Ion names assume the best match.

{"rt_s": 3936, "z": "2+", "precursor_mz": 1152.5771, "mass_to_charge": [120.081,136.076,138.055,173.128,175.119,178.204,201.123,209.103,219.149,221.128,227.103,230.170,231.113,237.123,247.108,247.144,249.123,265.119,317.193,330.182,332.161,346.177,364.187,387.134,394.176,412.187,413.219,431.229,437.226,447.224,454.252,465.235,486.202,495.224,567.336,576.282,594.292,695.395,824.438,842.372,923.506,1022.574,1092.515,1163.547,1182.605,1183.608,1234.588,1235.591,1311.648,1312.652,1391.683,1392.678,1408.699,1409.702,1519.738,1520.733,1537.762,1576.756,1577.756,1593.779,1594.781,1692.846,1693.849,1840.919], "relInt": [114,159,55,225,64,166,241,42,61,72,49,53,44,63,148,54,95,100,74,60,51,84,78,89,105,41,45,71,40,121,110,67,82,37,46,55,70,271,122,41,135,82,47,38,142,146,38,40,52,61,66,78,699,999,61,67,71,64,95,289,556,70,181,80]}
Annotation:
| m/z | ion |
|---|---|
| 120.081 | imm(F) |
| 136.076 | imm(Y) |
| 173.128 | a2 |
| 175.119 | y1 |
| 201.123 | b2 |
| 209.103 | int. HA |
| 219.149 | int. FV-CO |
| 221.128 | int. TF-CO |
| 227.103 | int. PE |
| 231.113 | int. TF-H2O |
| 237.123 | int. YT-CO |
| 247.108 | int. YT-H2O |
| 247.144 | int. FV |
| 249.123 | int. TF |
| 265.119 | int. YT |
| 317.193 | y3 |
| 346.177 | b3-H2O |
| 364.187 | b3 |
| 387.134 | int. PEC(+57.02) |
| 394.176 | int. YTF-H2O |
| 412.187 | int. YTF |
| 437.226 | y4-NH3 |
| 447.224 | b4-H2O |
| 454.252 | y4 |
| 465.235 | b4 |
| 486.202 | int. PEC(+57.02)V |
| 567.336 | y5 |
| 594.292 | b5-H2O |
| 695.395 | y7 |
| 824.438 | y8 |
| 923.506 | y9 |
| 1022.574 | y10 |
| 1182.605 | y11 |
| 1183.608 | y11 iso1 |
| 1311.648 | y12 |
| 1312.652 | y12 iso1 |
| 1391.683 | y13-NH3 |
| 1392.678 | y13-NH3 iso1 |
| 1408.699 | y13 |
| 1409.702 | y13 iso1 |
| 1519.738 | y14-NH3 |
| 1520.733 | y14-NH3 iso1 |
| 1576.756 | y15-NH3 |
| 1577.756 | y15-NH3 iso1 |
| 1593.779 | y15 |
| 1692.846 | y16 |
Top hit: TVYTFVGQPEC(+57.02)VVEGALHAAR (99%)
Chemical formula: C102H158N28O31S
Calculated mass: 2303.1369 Da
Mass error: +1.2 ppm
Share of listed intensity explained: 78%
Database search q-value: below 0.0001
Species: Mus musculus
Measured neutral mass: 2303.140 Da

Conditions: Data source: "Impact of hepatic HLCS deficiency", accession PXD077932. In terms of species, the sample is from Mus musculus. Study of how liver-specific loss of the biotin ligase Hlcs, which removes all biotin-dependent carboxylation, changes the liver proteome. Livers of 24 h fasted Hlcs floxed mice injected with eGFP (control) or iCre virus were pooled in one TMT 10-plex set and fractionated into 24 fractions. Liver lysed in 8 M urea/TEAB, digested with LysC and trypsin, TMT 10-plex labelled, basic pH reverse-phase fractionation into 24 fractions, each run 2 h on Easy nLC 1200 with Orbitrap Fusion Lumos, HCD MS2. Sample conditions: run type: fraction series; material: liver; genotype: Hlcs floxed; time: 24 h fasted; tmt mix: eGFP-injected control and iCre-injected Hlcs liver knockout; fraction: 17. Enzyme: trypsin. Acquisition details: instrument Orbitrap Fusion Lumos, fragmentation HCD.